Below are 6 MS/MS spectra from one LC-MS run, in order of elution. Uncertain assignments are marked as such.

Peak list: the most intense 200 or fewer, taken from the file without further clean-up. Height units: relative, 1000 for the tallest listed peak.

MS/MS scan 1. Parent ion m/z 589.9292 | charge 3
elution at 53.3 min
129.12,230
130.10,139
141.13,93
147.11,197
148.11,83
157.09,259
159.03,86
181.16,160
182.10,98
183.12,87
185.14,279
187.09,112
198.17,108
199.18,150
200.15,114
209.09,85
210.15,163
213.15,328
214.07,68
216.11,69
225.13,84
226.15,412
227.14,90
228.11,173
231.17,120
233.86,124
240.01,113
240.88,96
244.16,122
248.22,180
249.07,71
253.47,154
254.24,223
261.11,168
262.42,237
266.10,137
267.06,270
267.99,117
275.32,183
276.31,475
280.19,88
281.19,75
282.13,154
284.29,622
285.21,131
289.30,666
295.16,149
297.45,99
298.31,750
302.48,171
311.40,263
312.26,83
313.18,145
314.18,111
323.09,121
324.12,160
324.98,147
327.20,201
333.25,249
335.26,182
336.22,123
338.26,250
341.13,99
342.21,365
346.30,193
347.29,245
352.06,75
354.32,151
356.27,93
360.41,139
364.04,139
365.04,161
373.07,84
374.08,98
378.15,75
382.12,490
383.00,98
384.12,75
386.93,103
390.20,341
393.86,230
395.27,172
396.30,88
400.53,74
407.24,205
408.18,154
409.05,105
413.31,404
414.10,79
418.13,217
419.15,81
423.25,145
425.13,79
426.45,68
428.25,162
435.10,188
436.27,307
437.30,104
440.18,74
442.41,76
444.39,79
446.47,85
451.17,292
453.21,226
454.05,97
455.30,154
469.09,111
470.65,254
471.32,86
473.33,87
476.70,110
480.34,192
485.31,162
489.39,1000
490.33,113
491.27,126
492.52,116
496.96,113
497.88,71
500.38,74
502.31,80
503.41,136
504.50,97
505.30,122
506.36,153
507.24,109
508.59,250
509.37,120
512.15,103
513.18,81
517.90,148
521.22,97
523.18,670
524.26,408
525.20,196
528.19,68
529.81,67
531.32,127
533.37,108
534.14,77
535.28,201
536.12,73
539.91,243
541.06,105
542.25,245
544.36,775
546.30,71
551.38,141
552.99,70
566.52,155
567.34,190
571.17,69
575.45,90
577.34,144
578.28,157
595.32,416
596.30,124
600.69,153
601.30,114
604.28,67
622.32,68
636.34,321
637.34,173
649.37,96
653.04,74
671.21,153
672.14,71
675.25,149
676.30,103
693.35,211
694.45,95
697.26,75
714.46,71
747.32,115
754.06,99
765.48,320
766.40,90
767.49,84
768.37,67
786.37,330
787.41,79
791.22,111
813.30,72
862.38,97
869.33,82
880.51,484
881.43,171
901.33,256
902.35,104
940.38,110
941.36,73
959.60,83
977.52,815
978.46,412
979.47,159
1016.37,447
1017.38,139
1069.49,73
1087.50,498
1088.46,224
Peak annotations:
* 489.39 = y9++
* 977.52 = y9+
* 523.18 = y5+
* 880.51 = y8+
* 978.46 = y9+ 13C
* 636.34 = y6+
* 765.48 = y7+
* 436.27 = y4+
* 129.12 = a1+ or y1-H2O+
* 693.35 = b6-H3PO4+ or y13-H3PO4++
* 147.11 = y1+
* 335.26 = y3+
* 248.22 = y2+
* 637.34 = y6+ 13C
* 881.43 = y8+ 13C
* 791.22 = b6+
* 437.30 = y4+ 13C
* 521.22 = b4-H3PO4+
* 575.45 = y11++
* 766.40 = y7+ 13C
* 502.31 = b8++
* 622.32 = b5-H3PO4+
Candidate sequences:
1. RKS(ph)S(ph)TAPDEISTSTK (moderate)
2. RKS(ph)ST(ph)APDEISTSTK (very low)
3. RKSS(ph)T(ph)APDEISTSTK (very low)
The peaks do not settle the modification site.
Protein match: Polyphosphatidylinositol phosphatase INP52 (INP52, P50942)
Taxon: Saccharomyces cerevisiae

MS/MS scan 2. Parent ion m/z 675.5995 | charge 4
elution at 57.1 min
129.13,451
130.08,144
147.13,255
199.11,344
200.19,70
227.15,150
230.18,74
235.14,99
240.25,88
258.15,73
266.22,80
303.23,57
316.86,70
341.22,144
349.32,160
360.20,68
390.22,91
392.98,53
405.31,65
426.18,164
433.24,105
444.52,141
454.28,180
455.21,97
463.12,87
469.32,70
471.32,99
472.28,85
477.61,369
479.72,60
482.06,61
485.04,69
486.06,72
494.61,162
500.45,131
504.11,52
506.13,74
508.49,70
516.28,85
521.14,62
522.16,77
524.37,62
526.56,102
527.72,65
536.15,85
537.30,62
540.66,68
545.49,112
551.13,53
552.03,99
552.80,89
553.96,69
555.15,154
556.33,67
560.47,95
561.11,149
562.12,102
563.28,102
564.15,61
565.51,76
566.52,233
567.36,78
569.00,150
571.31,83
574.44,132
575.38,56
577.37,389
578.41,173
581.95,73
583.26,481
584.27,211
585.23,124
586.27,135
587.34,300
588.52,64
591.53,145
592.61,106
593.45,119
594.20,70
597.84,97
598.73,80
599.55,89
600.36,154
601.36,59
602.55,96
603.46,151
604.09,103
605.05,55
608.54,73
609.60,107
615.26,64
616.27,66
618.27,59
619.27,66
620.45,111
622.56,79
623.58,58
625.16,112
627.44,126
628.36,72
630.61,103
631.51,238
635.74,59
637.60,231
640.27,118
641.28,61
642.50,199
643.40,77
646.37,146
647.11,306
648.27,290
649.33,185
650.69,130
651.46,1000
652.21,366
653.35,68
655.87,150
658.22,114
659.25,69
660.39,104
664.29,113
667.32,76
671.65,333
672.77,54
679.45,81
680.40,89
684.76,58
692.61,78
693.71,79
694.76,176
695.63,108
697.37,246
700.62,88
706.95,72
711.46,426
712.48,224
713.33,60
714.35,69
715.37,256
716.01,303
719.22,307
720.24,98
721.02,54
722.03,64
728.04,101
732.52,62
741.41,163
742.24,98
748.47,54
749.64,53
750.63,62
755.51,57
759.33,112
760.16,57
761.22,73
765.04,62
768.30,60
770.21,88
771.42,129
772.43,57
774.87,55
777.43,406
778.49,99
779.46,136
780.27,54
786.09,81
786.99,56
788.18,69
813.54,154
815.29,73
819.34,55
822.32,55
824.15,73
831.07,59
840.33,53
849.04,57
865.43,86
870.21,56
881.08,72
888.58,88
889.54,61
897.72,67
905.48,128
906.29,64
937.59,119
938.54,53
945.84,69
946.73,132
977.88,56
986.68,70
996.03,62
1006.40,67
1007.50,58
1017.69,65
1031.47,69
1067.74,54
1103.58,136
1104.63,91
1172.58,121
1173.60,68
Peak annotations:
* 651.46 = parent-H3PO4++++
* 583.26 = b5+ or b10++
* 129.13 = a1+ or y1-H2O+
* 711.46 = b6+
* 777.43 = y8+
* 477.61 = b12+++
* 652.21 = b17-H3PO4+++
* 715.37 = b12++
* 147.13 = y1+
* 712.48 = b6+ 13C
* 454.28 = b4+
* 341.22 = b3+
* 1103.58 = y11+
* 946.73 = y17++
* 905.48 = y9+
* 1172.58 = y12-H3PO4+
* 937.59 = b8+
* 759.33 = y8-H2O+ or y14-H2O++
* 526.56 = b9++
* 778.49 = y8+ 13C
* 390.22 = y4+
* 1104.63 = y11+ 13C
* 1173.60 = y12-H3PO4+ 13C
* 1006.40 = y10+
* 906.29 = y9+ 13C
* 303.23 = y3+
* 849.04 = b15-H3PO4++
* 938.54 = b8+ 13C
Candidate sequences:
1. RIAIEKPENLHKS(ph)PTQESGNSGVK (very high)
Modifications: phosphorylation on S13
Theoretical neutral mass: 2698.3440 Da
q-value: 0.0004
Protein match: BEM1-interacting protein 1 (BOI1, P38041)
Taxon: Saccharomyces cerevisiae
Order not shown by the fragments: R1-A3, E5-K6, L10-K12, E17-N20, G22-V23

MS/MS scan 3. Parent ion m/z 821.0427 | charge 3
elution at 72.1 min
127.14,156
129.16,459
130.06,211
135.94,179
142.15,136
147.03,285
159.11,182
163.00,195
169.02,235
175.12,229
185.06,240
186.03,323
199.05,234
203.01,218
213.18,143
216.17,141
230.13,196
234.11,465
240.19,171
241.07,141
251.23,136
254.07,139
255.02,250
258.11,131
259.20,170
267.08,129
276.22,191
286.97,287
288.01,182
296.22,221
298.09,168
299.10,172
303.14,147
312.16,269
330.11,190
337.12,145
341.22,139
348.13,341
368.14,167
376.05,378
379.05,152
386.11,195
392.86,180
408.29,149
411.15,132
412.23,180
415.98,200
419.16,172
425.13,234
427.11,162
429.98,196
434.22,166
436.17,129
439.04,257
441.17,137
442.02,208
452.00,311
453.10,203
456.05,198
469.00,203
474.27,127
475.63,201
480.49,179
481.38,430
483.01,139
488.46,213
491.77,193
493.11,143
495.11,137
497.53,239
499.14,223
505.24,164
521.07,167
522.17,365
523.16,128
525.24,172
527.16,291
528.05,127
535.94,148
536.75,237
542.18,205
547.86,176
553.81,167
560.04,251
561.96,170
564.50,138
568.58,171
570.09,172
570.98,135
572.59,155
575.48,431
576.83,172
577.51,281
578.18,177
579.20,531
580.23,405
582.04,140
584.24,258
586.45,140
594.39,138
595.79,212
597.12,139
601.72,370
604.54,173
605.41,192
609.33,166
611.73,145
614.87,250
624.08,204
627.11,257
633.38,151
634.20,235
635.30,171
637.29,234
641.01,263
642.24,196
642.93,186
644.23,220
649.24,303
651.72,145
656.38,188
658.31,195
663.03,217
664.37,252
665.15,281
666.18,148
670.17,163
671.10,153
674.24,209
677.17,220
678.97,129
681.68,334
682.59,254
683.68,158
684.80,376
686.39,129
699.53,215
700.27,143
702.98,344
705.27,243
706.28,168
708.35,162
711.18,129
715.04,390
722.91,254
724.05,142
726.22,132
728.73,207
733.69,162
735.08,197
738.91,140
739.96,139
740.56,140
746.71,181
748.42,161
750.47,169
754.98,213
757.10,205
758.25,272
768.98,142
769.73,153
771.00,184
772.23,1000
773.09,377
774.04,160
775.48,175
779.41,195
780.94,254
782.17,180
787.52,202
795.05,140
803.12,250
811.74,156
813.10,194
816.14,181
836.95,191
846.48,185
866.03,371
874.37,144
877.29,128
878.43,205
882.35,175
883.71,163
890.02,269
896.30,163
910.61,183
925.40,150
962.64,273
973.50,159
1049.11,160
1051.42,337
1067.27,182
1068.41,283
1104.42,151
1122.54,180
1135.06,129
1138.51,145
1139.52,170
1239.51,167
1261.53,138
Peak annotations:
* 579.20 = b5+
* 129.16 = y1-H2O+
* 481.38 = b5-H3PO4+
* 376.05 = b7++
* 866.03 = y8+
* 186.03 = b2+
* 649.24 = b13-H3PO4++
* 147.03 = y1+
* 664.37 = y6+
* 754.98 = b14++
* 779.41 = y7+
* 1067.27 = y10+
* 1239.51 = y12+
* 379.05 = y3+
* 1138.51 = y11+ or y21++
Candidate sequences:
1. KGS(ph)IIGDNQQTTANSSDSPTMTK (moderate)
2. KGSIIGDNQQT(ph)TANSSDSPTMTK (very low)
3. KGSIIGDNQQTT(ph)ANSSDSPTMTK (very low)
The peaks do not settle the modification site.
Protein match: Serine/threonine-protein kinase RIM15 (RIM15, P43565)
Taxon: Saccharomyces cerevisiae

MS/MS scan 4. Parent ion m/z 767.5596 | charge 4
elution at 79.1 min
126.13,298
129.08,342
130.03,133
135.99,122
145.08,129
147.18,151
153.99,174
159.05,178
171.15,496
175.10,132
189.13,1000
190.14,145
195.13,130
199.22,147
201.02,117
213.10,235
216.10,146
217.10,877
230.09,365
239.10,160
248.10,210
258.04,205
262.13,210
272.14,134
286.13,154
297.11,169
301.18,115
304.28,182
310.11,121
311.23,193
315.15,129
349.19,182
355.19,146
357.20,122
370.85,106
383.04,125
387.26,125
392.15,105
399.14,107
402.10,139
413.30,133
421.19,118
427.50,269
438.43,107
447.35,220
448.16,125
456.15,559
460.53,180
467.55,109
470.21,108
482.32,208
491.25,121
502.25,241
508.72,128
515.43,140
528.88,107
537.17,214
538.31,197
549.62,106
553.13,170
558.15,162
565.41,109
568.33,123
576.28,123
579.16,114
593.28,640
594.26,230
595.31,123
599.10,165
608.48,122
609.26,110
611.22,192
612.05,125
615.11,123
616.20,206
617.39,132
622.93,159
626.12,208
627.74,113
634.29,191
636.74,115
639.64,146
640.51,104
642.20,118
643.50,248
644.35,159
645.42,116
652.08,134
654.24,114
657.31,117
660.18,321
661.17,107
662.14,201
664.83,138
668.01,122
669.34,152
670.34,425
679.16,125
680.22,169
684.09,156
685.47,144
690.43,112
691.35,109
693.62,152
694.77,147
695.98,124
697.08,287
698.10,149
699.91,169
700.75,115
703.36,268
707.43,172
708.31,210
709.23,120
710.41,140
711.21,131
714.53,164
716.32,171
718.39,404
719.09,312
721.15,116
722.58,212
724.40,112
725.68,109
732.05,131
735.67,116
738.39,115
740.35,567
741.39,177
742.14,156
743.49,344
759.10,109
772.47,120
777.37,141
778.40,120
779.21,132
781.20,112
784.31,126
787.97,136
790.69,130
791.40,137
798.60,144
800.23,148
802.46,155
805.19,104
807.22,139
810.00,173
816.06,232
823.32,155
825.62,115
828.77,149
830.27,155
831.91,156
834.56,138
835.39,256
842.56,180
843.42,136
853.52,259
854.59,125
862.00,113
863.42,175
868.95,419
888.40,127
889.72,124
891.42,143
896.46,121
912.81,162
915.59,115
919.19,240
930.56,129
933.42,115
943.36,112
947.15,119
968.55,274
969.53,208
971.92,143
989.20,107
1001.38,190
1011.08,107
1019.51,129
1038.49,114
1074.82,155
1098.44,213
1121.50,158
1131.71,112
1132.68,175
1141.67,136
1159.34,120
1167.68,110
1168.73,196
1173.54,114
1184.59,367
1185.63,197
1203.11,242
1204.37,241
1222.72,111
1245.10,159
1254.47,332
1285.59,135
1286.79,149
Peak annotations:
* 189.13 = a2+
* 217.10 = b2+
* 593.28 = y5+
* 740.35 = y6+
* 456.15 = y4+
* 670.34 = b12-H3PO4++
* 868.95 = y22+++
* 1184.59 = y10+
* 743.49 = parent-H3PO4++++
* 129.08 = y1-H2O+
* 719.09 = b12++
* 968.55 = y8+
* 853.52 = y7+
* 816.06 = y14++
* 594.26 = y5+ 13C
* 262.13 = y2+
* 969.53 = y8+ 13C
* 1185.63 = y10+ 13C
* 741.39 = y6+ 13C
* 286.13 = b3-H2O+
* 147.18 = y1+
* 1285.59 = y11+
* 854.59 = y7+ 13C
* 772.47 = y13++
* 399.14 = y3+
Candidate sequences:
1. SESC(cam)TAADERS(ph)YSEETSEDIFHGHDK (very low)
2. SES(ph)C(cam)TAADERSYSEETSEDIFHGHDK (very low)
3. SESC(cam)T(ph)AADERSYSEETSEDIFHGHDK (very low)
4. SESC(cam)TAADERSYS(ph)EETSEDIFHGHDK (very low)
The peaks do not settle the modification site.
Protein match: COPII coat assembly protein SEC16 (SEC16, P48415)
Taxon: Saccharomyces cerevisiae

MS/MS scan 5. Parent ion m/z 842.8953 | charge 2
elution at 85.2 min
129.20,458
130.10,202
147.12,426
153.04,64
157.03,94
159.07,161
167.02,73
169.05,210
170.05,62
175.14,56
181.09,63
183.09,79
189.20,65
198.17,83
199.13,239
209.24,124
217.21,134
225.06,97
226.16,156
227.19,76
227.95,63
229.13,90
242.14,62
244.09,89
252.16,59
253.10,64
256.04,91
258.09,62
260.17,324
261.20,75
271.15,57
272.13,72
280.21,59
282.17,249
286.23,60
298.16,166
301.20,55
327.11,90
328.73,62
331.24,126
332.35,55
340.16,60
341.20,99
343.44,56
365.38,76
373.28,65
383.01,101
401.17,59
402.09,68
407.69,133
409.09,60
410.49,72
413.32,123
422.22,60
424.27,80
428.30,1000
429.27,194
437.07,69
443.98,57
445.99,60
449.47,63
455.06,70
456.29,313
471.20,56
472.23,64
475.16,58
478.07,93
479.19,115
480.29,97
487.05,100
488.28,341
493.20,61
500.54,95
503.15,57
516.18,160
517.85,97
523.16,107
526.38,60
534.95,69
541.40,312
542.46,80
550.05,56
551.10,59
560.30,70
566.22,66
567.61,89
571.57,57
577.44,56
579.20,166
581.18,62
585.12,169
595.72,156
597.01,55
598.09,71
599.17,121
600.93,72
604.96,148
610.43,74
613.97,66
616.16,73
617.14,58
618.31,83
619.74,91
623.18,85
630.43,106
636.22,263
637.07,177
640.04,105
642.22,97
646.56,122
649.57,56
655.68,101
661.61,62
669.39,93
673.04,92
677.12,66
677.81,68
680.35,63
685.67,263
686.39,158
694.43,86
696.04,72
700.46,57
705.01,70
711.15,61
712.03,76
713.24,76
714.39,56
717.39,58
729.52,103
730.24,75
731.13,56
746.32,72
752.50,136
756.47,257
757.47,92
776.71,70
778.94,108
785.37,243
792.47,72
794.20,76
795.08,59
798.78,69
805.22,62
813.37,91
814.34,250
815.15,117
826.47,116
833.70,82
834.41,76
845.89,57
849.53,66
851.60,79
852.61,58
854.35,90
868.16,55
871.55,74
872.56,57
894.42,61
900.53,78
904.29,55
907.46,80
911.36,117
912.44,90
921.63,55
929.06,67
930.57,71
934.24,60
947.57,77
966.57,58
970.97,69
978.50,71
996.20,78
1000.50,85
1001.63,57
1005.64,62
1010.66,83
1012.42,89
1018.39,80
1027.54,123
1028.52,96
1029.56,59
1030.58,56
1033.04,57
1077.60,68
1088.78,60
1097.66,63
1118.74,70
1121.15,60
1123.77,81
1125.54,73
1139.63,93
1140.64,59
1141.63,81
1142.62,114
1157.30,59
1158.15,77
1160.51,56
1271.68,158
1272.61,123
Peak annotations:
* 428.30 = y4+
* 129.20 = y1-H2O+
* 147.12 = y1+
* 260.17 = y2+
* 541.40 = y5+
* 756.47 = y7+
* 814.34 = b7+
* 199.13 = b2-H2O+
* 429.27 = y4+ 13C
* 298.16 = b3-H2O+
* 1271.68 = y12-H3PO4+
* 217.21 = b2+
* 331.24 = y3+
* 1272.61 = y12-H3PO4+ 13C
* 911.36 = b8-H2O+
* 815.15 = b7+ 13C
* 669.39 = y6+
* 757.47 = y7+ 13C
* 1000.50 = y9+
* 542.46 = y5+ 13C
* 871.55 = y8+
* 189.20 = a2+
* 1001.63 = y9+ 13C
Candidate sequences:
1. ESVDSS(ph)EDSKLPALK (low)
2. ESVDS(ph)SEDSKLPALK (low)
The peaks do not settle the modification site.
Protein match: GLC7-interacting protein 3 (GIP3, Q03016)
Taxon: Saccharomyces cerevisiae

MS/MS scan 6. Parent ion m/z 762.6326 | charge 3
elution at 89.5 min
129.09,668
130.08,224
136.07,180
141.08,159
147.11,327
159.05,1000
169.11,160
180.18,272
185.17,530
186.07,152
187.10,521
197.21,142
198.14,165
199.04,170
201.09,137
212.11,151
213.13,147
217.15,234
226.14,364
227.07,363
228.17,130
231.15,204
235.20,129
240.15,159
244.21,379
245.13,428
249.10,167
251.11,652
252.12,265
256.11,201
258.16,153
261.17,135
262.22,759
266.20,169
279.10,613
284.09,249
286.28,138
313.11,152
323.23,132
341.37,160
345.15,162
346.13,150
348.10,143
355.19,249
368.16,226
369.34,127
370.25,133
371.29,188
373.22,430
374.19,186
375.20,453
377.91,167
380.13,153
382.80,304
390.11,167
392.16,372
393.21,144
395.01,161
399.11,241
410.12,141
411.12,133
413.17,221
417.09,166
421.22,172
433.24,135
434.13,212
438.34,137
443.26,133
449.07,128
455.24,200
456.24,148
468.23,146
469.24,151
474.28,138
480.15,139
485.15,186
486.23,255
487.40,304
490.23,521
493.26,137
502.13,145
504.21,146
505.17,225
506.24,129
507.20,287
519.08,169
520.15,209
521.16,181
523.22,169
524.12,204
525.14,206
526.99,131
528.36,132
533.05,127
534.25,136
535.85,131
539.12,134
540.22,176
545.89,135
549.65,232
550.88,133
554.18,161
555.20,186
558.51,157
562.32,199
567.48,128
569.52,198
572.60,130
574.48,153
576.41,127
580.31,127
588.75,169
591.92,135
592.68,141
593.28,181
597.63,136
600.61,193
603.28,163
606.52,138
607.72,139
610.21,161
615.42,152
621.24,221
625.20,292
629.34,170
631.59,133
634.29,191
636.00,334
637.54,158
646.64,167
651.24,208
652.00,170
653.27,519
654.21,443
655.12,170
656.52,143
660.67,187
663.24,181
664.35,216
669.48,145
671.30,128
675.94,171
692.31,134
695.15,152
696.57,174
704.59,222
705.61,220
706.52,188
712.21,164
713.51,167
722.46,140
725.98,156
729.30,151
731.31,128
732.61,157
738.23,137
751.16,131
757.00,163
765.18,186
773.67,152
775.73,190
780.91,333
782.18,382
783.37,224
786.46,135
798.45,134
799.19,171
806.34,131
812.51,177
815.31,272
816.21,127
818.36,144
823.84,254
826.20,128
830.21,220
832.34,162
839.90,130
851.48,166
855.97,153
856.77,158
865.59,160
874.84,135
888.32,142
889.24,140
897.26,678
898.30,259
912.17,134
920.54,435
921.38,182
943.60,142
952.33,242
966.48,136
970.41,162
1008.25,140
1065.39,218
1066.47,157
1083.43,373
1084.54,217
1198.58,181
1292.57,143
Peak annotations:
* 262.22 = y2+
* 897.26 = y7+
* 129.09 = y1-H2O+
* 187.10 = b3++
* 490.23 = y4+
* 653.27 = y5+
* 375.20 = y3+
* 373.22 = b3+
* 782.18 = y6+
* 244.21 = b2+
* 1083.43 = y9+
* 226.14 = b2-H2O+
* 147.11 = y1+
* 487.40 = b8++
* 898.30 = y7+ 13C
* 355.19 = b3-H2O+
* 783.37 = y6+ 13C
* 621.24 = b5+
* 1084.54 = y9+ 13C
* 520.15 = b4+
* 136.07 = Imm-Y
* 603.28 = b5-H2O+
* 345.15 = a3+
Candidate sequences:
1. DKEFTGS(ph)QDDGEDEYDLDK (high)
2. DKEFT(ph)GSQDDGEDEYDLDK (very low)
The peaks do not settle the modification site.
Modifications: phosphorylation on S7
Theoretical neutral mass: 2284.8533 Da
Protein match: M-phase phosphoprotein 6 homolog (MPP6, P53725)
Taxon: Saccharomyces cerevisiae
Order not shown by the fragments: D1-K2, G6-Q8, G11-E12

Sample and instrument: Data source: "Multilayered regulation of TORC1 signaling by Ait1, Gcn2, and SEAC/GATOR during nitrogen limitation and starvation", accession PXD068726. The sample analysed here came from Saccharomyces cerevisiae. Digestion: trypsin. Instrument for these spectra: Orbitrap Fusion Lumos. Fragments were measured at unit resolution, so match them within 0.5 m/z.